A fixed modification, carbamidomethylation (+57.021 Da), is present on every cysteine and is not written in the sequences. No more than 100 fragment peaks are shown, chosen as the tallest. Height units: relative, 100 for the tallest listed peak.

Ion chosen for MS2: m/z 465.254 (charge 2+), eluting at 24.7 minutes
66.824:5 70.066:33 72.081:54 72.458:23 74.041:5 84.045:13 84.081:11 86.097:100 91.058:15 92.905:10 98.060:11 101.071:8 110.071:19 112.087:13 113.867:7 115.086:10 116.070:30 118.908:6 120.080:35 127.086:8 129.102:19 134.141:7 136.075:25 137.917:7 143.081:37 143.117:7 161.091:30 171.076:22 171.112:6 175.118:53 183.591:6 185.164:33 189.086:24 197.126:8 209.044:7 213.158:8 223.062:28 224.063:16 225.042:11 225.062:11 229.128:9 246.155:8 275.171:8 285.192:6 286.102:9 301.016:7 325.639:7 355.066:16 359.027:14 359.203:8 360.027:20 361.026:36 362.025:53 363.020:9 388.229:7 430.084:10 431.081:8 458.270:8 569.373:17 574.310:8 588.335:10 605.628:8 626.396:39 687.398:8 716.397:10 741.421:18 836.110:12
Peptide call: STDGPLLAR
Posterior probability: 99%
Close rivals: nothing close
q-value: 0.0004 | Source protein: Putative transcription regulator with HTH domain (NITMOv2_4357, A0A0K2GIE3) | Position in protein: 244-252 | Measured neutral mass: 928.493 Da
Fragment assignments:
m/z 70.066: P immonium
m/z 86.097: L/I immonium
m/z 112.087: R-NH3 immonium
m/z 161.091: a2
m/z 171.076: b2-H2O
m/z 175.118: y1
m/z 189.086: b2
m/z 229.128: y2-NH3
m/z 246.155: y2
m/z 285.192: y5++
m/z 286.102: b3-H2O
m/z 569.373: y5
m/z 626.396: y6
m/z 741.421: y7

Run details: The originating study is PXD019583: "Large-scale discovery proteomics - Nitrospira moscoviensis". The sample was obtained from Nitrospira moscoviensis. Digestion: trypsin. Measurements were performed with Q Exactive as the instrument.